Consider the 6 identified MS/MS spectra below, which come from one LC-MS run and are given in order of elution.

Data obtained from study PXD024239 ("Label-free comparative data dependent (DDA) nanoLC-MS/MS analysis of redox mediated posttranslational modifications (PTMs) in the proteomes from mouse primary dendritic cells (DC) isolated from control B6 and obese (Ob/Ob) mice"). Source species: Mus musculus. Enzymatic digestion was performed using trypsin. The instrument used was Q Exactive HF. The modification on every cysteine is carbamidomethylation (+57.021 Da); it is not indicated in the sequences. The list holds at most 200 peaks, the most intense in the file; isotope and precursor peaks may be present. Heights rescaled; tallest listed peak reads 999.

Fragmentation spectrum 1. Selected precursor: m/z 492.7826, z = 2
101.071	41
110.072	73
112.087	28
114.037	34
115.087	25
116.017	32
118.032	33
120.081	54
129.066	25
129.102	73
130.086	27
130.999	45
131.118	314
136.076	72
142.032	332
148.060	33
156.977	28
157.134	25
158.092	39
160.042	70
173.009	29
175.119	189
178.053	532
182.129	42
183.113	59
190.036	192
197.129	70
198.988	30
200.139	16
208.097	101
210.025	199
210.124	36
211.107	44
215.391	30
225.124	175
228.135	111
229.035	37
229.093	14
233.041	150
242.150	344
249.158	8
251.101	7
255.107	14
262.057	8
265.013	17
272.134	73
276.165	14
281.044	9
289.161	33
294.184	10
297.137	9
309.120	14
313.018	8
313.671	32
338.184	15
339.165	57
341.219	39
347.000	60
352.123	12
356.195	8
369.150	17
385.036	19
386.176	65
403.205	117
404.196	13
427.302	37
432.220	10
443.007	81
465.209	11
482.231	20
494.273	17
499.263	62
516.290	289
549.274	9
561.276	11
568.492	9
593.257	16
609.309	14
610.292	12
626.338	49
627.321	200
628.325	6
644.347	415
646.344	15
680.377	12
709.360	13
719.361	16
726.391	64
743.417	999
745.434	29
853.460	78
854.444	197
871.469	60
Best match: LQVQLNNR (0.99)
Modifications: none; Explained intensity: 50%; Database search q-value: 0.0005; Source protein: Nuclear autoantigen Sp-100 (Sp100, O35892); Residues the ladder does not order: none
Explained peaks: 175.119 (y1+), 289.161 (y2+), 403.205 (y3+), 516.290 (y4+), 644.347 (y5+), 743.417 (y6+), 871.469 (y7+), 242.150 (b2+), 341.219 (b3+), 158.092 (y1-NH3+), 272.134 (y2-NH3+), 386.176 (y3-NH3+), 499.263 (y4-NH3+), 627.321 (y5-NH3+), 726.391 (y6-NH3+), 854.444 (y7-NH3+), 225.124 (b2-NH3+), 200.139 (internal QV-CO), 228.135 (internal QV), 229.093 (internal NN), 356.195 (internal QVQ), 101.071 (imm(Q)), 112.087 (imm(R-NH3)), 628.325 (y5-NH3+ iso1)

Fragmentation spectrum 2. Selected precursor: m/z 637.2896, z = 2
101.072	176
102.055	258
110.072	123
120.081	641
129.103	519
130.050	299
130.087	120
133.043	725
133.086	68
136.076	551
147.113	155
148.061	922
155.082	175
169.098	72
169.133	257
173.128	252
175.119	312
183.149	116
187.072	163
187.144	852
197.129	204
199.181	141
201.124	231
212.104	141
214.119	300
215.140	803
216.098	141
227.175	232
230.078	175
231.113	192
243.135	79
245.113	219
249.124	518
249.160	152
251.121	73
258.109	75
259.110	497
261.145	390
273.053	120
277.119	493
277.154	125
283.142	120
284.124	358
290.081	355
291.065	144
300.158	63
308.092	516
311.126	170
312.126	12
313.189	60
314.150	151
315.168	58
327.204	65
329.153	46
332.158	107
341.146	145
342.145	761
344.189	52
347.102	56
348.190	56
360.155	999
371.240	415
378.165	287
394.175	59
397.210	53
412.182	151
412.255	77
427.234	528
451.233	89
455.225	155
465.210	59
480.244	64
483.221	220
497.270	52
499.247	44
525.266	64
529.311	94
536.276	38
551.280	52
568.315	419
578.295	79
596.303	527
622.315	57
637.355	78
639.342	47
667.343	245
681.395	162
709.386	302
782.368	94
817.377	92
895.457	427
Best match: LPGEGAALADACE (0.99)
Modifications: only the fixed ones; Explained intensity: 23%; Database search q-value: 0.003; Source protein: Phosphoribosylformylglycinamidine synthase (Pfas, Q5SUR0); Residues the ladder does not order: L1-E4, G5-A6, A9-D10
Explained peaks: 148.061 (y1+), 308.092 (y2+), 397.210 (b4+), 525.266 (b6+), 596.303 (b7+), 709.386 (b8+), 895.457 (b10+), 130.050 (y1-H2O+), 290.081 (y2-H2O+), 578.295 (b7-H2O+), 183.149 (a2+), 497.270 (a6+), 681.395 (a8+), 102.055 (imm(E)), 133.043 (imm(C(cam)))

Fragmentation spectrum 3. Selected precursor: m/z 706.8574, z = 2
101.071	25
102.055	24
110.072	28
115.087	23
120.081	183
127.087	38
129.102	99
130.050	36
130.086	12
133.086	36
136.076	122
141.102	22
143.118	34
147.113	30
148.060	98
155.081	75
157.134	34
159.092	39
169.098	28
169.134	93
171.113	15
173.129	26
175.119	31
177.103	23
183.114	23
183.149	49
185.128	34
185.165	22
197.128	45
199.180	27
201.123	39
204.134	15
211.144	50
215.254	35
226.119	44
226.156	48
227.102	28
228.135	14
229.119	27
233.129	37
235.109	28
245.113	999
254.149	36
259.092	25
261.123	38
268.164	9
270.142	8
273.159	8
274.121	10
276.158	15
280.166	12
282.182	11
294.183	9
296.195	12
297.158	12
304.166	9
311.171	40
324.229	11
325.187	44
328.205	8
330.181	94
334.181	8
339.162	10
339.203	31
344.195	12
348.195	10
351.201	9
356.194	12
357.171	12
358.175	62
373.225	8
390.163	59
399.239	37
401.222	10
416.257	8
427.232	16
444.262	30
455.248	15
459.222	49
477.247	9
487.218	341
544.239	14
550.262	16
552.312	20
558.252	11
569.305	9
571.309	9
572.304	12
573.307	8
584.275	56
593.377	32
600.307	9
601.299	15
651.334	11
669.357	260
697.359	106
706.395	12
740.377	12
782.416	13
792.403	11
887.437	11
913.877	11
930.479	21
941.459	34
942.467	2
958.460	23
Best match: GPVFAPPYEPLPE (0.98)
Modifications: none; Explained intensity: 51%; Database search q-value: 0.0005; Source protein: DNA topoisomerase 1 (Top1, Q04750); Residues the ladder does not order: G1-P2, P7-E9, P10-L11
Explained peaks: 148.060 (y1+), 245.113 (y2+), 455.248 (y4+), 941.459 (y8+), 155.081 (b2+), 254.149 (b3+), 401.222 (b4+), 569.305 (b6+), 958.460 (b9+), 130.050 (y1-H2O+), 227.102 (y2-H2O+), 127.087 (a2+), 226.156 (a3+), 373.225 (a4+), 344.195 (internal PVF), 358.175 (internal PPY), 390.163 (internal PYE), 487.218 (internal PPYE), 697.359 (internal PPYEPL), 102.055 (imm(E)), 120.081 (imm(F)), 136.076 (imm(Y)), 942.467 (y8+ iso1)

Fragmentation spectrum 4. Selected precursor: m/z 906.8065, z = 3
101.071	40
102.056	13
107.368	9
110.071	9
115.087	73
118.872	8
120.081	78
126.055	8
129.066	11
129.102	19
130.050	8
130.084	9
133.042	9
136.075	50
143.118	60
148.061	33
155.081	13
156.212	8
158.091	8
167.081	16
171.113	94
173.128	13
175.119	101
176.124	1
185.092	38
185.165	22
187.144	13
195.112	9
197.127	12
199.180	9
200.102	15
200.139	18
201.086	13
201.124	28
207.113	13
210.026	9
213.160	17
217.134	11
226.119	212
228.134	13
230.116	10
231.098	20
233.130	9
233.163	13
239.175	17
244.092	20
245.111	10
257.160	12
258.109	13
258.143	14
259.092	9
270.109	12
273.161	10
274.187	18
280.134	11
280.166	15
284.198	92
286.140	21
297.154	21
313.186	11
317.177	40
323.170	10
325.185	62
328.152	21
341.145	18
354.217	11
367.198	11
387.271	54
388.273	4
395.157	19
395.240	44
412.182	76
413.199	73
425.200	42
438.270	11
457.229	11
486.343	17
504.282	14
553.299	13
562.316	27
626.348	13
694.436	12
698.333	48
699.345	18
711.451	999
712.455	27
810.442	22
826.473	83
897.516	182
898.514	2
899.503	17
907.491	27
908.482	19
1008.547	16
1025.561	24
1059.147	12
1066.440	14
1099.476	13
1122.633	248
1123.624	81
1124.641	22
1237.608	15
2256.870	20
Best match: AVLVGGEWSPSLDGLDPQADPQVLVR (0.90)
Modifications: none; Explained intensity: 69%; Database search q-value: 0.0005; Source protein: Cell cycle and apoptosis regulator protein 2 (Ccar2, Q8VDP4); Residues the ladder does not order: A1-V2, V4-E7, W8-D16, P21-Q22
Explained peaks: 175.119 (y1+), 274.187 (y2+), 387.271 (y3+), 486.343 (y4+), 711.451 (y6+), 826.473 (y7+), 897.516 (y8+), 1025.561 (y9+), 1122.633 (y10+), 171.113 (b2+), 284.198 (b3+), 626.348 (b7+), 158.091 (y1-NH3+), 257.160 (y2-NH3+), 694.436 (y6-NH3+), 1008.547 (y9-NH3+), 504.282 (y9-H2O++), 553.299 (y10-NH3++), 143.118 (a2+), 167.081 (internal SP-H2O), 173.128 (internal SL-CO), 185.092 (internal SP), 185.165 (internal VL-CO), 200.102 (internal QA), 200.139 (internal QV-CO), 201.124 (internal SL), 213.160 (internal VL), 226.119 (internal PQ), 228.134 (internal QV), 244.092 (internal GGE), 286.140 (internal LDG), 297.154 (internal PQA), 325.185 (internal PQV), 341.145 (internal DPQ), 412.182 (internal DPQA), 438.270 (internal PQVL), 101.071 (imm(Q)), 102.056 (imm(E)), 176.124 (y1+ iso1), 388.273 (y3+ iso1), 712.455 (y6+ iso1), 898.514 (y8+ iso1)

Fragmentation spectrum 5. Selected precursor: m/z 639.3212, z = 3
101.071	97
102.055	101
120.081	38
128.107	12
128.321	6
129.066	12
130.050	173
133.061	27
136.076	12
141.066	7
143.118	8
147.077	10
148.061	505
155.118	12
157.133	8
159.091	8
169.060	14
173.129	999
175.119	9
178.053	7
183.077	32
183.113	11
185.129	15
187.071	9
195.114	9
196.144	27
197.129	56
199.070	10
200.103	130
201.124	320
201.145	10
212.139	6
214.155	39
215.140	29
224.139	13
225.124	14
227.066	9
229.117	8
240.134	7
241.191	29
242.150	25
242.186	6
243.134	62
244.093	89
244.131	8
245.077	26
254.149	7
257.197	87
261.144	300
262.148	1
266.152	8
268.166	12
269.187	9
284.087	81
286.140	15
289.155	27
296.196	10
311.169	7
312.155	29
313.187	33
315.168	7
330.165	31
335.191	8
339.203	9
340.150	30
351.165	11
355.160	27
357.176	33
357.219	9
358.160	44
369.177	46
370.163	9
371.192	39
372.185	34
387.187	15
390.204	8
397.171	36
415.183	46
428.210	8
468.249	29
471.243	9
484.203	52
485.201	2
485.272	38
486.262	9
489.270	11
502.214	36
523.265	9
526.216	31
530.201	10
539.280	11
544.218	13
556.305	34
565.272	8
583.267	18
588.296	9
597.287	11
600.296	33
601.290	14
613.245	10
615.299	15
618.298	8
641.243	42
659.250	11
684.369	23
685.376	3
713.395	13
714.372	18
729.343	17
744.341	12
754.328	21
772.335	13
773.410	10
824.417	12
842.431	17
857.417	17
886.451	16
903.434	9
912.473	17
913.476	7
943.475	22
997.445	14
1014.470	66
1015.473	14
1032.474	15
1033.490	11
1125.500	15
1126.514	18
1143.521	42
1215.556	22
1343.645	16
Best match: SLEGDLEDLKDQIAQLE (0.99)
Modifications: none; Explained intensity: 69%; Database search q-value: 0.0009; Source protein: Lamin-B1 (Lmnb1, P14733); Residues the ladder does not order: S1-L2, D8-Q15
Explained peaks: 148.061 (y1+), 261.144 (y2+), 201.124 (b2+), 330.165 (b3+), 387.187 (b4+), 502.214 (b5+), 615.299 (b6+), 744.341 (b7+), 130.050 (y1-H2O+), 243.134 (y2-H2O+), 371.192 (y3-H2O+), 183.113 (b2-H2O+), 312.155 (b3-H2O+), 369.177 (b4-H2O+), 484.203 (b5-H2O+), 597.287 (b6-H2O+), 173.129 (a2+), 157.133 (internal IA-CO), 169.060 (internal EG-H2O), 185.129 (internal IA), 187.071 (internal EG), 200.103 (internal AQ), 214.155 (internal QI-CO), 227.066 (internal ED-H2O), 229.117 (internal DL), 242.150 (internal QI), 242.186 (internal LK), 244.093 (internal DQ), 244.131 (internal KD), 245.077 (internal ED), 286.140 (internal GDL), 313.187 (internal QIA), 340.150 (internal DLE-H2O), 357.176 (internal DQI), 358.160 (internal DLE), 372.185 (internal KDQ), 415.183 (internal LEGD), 471.243 (internal LEDL), 485.272 (internal LKDQ), 101.071 (imm(Q)), 102.055 (imm(E)), 262.148 (y2+ iso1)

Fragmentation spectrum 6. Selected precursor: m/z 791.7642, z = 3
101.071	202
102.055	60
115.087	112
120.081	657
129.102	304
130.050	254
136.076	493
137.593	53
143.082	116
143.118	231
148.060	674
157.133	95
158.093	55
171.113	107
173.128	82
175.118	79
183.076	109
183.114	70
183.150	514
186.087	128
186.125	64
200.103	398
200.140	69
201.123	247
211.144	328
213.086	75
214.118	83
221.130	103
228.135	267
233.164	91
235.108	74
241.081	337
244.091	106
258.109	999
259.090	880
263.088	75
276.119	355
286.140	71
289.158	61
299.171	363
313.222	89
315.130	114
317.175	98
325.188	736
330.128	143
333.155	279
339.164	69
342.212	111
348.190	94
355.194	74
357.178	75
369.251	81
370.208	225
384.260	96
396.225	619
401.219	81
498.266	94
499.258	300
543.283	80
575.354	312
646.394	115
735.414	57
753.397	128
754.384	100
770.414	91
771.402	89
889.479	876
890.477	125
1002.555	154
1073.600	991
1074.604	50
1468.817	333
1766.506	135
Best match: KLAYVAAGDLAPINAFIGGLAAQE (0.90)
Modifications: none; Explained intensity: 77%; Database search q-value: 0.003; Source protein: Ubiquitin-like modifier-activating enzyme 1 (Uba1, Q02053); Residues the ladder does not order: K1-A3, Y4-V5, A7-D9, P12-A15, F16-A22
Explained peaks: 148.060 (y1+), 276.119 (y2+), 313.222 (b3+), 575.354 (b5+), 646.394 (b6+), 889.479 (b9+), 1002.555 (b10+), 1073.600 (b11+), 1468.817 (b15+), 130.050 (y1-H2O+), 258.109 (y2-H2O+), 259.090 (y2-NH3+), 330.128 (y3-NH3+), 115.087 (internal AA-CO), 143.082 (internal AA), 143.118 (internal VA-CO), 158.093 (internal NA-CO), 171.113 (internal VA), 183.150 (internal PI-CO), 186.087 (internal NA), 200.103 (internal AQ), 200.140 (internal IN-CO), 211.144 (internal PI), 228.135 (internal IN), 235.108 (internal AY), 244.091 (internal AGD), 286.140 (internal GDL), 299.171 (internal INA), 315.130 (internal AAGD), 325.188 (internal PIN), 333.155 (internal NAF), 348.190 (internal LAY), 357.178 (internal AGDL), 396.225 (internal APIN), 101.071 (imm(Q)), 102.055 (imm(E)), 120.081 (imm(F)), 136.076 (imm(Y)), 890.477 (b9+ iso1), 1074.604 (b11+ iso1)